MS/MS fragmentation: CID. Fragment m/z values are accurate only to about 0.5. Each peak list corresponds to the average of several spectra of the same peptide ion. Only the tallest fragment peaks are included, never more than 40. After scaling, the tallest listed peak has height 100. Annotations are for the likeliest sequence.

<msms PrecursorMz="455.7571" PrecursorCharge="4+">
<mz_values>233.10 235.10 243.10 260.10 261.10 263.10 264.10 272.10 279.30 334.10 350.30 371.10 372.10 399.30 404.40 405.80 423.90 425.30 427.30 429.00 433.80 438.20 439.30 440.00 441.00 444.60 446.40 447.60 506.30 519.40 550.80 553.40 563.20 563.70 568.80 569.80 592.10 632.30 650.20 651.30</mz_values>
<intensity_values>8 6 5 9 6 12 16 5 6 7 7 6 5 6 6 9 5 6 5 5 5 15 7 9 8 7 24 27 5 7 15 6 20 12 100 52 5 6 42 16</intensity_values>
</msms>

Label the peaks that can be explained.
y2 +LK at 260.10, y12^2+ at 650.20, b9^2+ at 447.60, b11^2+ +WG at 568.80, b9-18^2+ at 438.20

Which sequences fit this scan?
  HAKSPALSTWGDPVLLK (prob. 0.98)

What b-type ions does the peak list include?
b9 and b11.

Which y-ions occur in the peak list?
y2 and y12.

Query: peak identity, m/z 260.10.
Ion: y2. m/z: 260.10. Corresponds to the last 2 residues (LK), charge 1+.

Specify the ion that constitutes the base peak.
The annotation at m/z 568.80 is b11^2+, which stands for the first 11 residues (HAKSPALSTWG), charge 2+.